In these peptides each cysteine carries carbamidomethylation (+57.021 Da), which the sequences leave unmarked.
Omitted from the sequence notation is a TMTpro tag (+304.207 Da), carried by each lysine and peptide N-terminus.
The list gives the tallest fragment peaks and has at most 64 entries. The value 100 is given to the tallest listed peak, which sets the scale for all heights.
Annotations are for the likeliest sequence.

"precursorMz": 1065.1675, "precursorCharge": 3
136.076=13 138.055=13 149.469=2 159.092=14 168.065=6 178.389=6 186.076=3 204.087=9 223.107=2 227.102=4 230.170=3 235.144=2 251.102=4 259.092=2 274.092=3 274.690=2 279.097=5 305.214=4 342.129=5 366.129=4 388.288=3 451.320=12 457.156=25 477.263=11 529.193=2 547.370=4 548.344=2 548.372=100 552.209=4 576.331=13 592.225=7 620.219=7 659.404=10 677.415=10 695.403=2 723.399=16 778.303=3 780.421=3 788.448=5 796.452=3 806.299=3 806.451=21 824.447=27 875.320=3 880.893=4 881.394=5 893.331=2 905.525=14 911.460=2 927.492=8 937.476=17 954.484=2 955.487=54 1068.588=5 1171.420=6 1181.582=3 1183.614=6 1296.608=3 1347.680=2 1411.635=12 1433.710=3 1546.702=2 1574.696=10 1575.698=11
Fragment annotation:
  451.320 y1 +K
  548.372 y2 +P
  274.690 y2^2
  677.415 y3 +E
  806.451 y4 +E
  905.525 y5 +V
  1068.588 y6 +Y
  1183.614 y7 +D
  1433.710 y9 +SY
  477.263 b2 +GD
  576.331 b3 +V
  723.399 b4 +F
  824.447 b5 +T
  955.487 b6 +M
  1181.582 b8 +PE
  1296.608 b9 +D
  1411.635 b10 +D
  1574.696 b11 +Y
  659.404 y3-18
  788.448 y4-18
  937.476 b6-18
  695.403 a4
  796.452 a5
  927.492 a6
  1546.702 a11
  223.107 internal-SY-28
  227.102 internal-PE
  251.102 internal-SY
  259.092 internal-EE
  279.097 internal-DY
  342.129 internal-PED
  366.129 internal-SYD
  457.156 internal-PEDD
  529.193 internal-SYDY
  552.209 internal-DYWS
  620.219 internal-PEDDY
  806.299 internal-PEDDYW
  136.076 imm. Y
  159.092 imm. W
  305.214 cleaved tag
  1575.698 b11 M+1
Sequences that fit:
#1 GDVFTMPEDDYWSYDYVEEPK (99%)
Modifications: only the fixed ones
Share of listed intensity explained: 83%
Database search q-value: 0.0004
Measured neutral mass: 3192.481 Da
Stretches of unproven order: G1-D2, P7-E8, S13-Y14

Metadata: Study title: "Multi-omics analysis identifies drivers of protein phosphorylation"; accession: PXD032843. Organism of origin: Mus musculus. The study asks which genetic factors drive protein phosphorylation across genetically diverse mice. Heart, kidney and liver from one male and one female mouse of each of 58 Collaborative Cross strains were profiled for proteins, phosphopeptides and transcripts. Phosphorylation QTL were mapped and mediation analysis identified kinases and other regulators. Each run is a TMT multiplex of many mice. Recorded for this sample: strain: Collaborative Cross strains (mixed in multiplex); material: kidney; treatment: fasted 6 hours; extract: Fe-NTA phosphopeptide enrichment; multiplexed samples: male and female mice of 58 Collaborative Cross strains plus pooled reference. The peptides result from digestion with trypsin. MS/MS fragmentation: HCD.